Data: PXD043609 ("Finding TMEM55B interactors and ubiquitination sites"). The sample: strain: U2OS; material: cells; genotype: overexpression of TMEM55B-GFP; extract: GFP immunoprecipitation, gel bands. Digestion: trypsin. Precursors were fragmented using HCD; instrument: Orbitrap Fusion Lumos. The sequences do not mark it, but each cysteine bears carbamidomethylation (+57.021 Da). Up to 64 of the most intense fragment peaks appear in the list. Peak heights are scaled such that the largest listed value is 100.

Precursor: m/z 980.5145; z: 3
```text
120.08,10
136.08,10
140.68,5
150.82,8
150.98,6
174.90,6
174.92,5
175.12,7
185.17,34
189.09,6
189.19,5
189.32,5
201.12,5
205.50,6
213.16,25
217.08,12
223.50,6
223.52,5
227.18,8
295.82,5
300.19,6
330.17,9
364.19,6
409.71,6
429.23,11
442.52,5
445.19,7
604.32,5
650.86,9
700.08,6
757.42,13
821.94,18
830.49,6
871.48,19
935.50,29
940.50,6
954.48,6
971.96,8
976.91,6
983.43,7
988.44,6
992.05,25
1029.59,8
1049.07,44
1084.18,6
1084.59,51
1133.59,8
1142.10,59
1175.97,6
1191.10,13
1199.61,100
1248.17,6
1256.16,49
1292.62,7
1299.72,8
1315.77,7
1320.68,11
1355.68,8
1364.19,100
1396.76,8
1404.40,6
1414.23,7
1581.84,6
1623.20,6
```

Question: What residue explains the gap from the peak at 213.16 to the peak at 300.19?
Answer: The gap comes to 87.03. The residue that fits is serine (S), residue mass 87.03.

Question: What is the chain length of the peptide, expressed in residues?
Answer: A total of 26 residues.

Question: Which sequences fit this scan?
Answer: LVSELDDANLQVENVRDQALILMNAR
Probability correct: 0.99

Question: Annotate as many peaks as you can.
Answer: [(175.12, "y1"), (604.32, "y5"), (830.49, "y7"), (1029.59, "y9"), (650.86, "y11++"), (757.42, "y13++"), (821.94, "y14++"), (871.48, "y15++"), (935.50, "y16++"), (992.05, "y17++"), (1049.07, "y18++"), (1084.59, "y19++"), (1142.10, "y20++"), (1199.61, "y21++"), (1256.16, "y22++"), (1320.68, "y23++"), (1364.19, "y24++"), (213.16, "b2"), (300.19, "b3"), (429.23, "b4"), (1133.59, "y20-NH3++"), (1191.10, "y21-NH3++"), (1355.68, "y24-NH3++"), (185.17, "a2"), (189.09, "internal SE-CO"), (217.08, "internal SE"), (227.18, "internal LI"), (330.17, "internal SEL"), (445.19, "internal SELD")]

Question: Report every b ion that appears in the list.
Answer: b2, b3 and b4.

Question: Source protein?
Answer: Utrophin (UTRN, P46939), residues 1693 to 1718.

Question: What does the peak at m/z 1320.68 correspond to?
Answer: At m/z 1320.68 the ion is y23++, which denotes the last 23 residues (ELDDANLQVENVRDQALILMNAR), charge 2+.